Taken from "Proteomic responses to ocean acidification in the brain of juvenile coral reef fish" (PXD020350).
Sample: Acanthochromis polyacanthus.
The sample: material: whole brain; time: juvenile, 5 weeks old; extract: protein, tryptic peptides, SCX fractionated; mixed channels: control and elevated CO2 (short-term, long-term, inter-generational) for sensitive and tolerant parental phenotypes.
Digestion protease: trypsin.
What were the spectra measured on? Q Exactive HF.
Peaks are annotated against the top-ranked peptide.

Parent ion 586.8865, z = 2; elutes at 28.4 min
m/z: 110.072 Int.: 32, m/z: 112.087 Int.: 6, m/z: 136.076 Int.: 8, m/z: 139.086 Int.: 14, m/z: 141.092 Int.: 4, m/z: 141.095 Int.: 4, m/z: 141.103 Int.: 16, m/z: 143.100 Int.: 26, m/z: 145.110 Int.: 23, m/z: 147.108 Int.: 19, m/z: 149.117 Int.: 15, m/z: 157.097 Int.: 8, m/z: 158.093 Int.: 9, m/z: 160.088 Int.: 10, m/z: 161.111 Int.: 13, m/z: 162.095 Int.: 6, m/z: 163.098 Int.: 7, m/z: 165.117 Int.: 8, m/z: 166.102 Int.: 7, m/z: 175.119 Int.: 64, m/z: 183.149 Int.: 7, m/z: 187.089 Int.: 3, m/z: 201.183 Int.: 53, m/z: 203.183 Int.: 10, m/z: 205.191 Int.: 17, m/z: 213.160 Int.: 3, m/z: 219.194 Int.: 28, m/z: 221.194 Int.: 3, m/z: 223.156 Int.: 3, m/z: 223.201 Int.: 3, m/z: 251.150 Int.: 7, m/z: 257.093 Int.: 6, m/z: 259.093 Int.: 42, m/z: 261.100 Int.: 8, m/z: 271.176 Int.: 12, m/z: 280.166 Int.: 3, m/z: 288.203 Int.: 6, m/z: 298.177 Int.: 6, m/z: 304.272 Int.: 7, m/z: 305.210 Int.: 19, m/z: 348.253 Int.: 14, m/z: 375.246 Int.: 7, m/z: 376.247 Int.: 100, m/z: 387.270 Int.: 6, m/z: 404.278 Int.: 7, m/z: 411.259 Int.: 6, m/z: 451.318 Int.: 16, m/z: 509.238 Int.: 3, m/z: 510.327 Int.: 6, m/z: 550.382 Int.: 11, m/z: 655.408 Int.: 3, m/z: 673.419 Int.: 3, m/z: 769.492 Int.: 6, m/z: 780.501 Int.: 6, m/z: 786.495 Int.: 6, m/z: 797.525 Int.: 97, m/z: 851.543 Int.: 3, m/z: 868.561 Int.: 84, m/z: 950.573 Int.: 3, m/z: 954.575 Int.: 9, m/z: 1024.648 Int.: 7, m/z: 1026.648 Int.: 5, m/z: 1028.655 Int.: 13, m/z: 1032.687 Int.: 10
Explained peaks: 175.119 [y1 +R], 288.203 [y2 +L], 387.270 [y3 +V], 797.525 [y7], 376.247 [b1 +[+304.2054]-A], 673.419 [b4 +PIS], 786.495 [b5 +L], 158.093 [y1-NH3], 271.176 [y2-NH3], 780.501 [y7-NH3], 655.408 [b4-H2O], 348.253 [a1], 280.166 [int. PIS-H2O], 298.177 [int. PIS], 411.259 [int. PISL], 510.327 [int. PISLV], 112.087 [R-NH3 immonium], 305.210 [tag ion]
Call: [+304.2054]-APISLVLR, secure, 99%
PTMs: an iTRAQ 8-plex tag on the N-terminus
Formula: C47[13C]7H97N14[15N]O13
Monoisotopic mass: 1171.7595 Da
Share of listed intensity explained: 38%
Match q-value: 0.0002
Measured neutral mass: 1171.758 Da
Order taken from the database: P2-S4